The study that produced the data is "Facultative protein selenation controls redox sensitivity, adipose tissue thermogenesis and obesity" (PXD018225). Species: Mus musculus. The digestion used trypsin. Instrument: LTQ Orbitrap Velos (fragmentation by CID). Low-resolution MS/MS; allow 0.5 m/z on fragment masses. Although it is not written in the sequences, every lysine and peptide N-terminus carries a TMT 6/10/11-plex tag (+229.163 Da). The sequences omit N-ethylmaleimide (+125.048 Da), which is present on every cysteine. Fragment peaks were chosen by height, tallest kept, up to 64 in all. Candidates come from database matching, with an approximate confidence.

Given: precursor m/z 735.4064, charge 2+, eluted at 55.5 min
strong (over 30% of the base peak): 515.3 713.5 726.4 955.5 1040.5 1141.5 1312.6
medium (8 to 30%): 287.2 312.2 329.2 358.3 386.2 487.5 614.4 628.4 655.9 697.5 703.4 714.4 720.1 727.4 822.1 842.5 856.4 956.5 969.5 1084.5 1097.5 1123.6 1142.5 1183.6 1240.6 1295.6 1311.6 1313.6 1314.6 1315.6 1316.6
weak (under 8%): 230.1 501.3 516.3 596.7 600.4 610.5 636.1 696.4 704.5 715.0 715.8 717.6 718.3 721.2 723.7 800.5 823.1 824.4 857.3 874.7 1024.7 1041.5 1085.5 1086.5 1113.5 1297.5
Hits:
#1 GVEICIATPGR (very high, 99%)
Modified residues: only the fixed ones
Formula: C61[13C]4H109N16[15N]O19S
Theoretical neutral mass: 1468.7911 Da
Mass error: +4.9 ppm
Matched intensity: 53%
Peak annotations:
m/z 287.2: b1
m/z 312.2: y3-17
m/z 329.2: y3
m/z 358.3: a2
m/z 386.2: b2
m/z 501.3: y5
m/z 515.3: b3
m/z 516.3: b3 13C
m/z 600.4: a4
m/z 614.4: y6
m/z 628.4: b4
m/z 726.4: p-18^2
m/z 824.4: y7-18
m/z 842.5: y7
m/z 856.4: b5
m/z 857.3: b5 13C
m/z 955.5: y8
m/z 956.5: y8 13C
m/z 969.5: b6
m/z 1040.5: b7
m/z 1041.5: b7 13C
m/z 1084.5: y9
m/z 1085.5: y9 13C
m/z 1113.5: a8
m/z 1123.6: b8-18
m/z 1141.5: b8
m/z 1142.5: b8 13C
m/z 1183.6: y10
m/z 1295.6: b10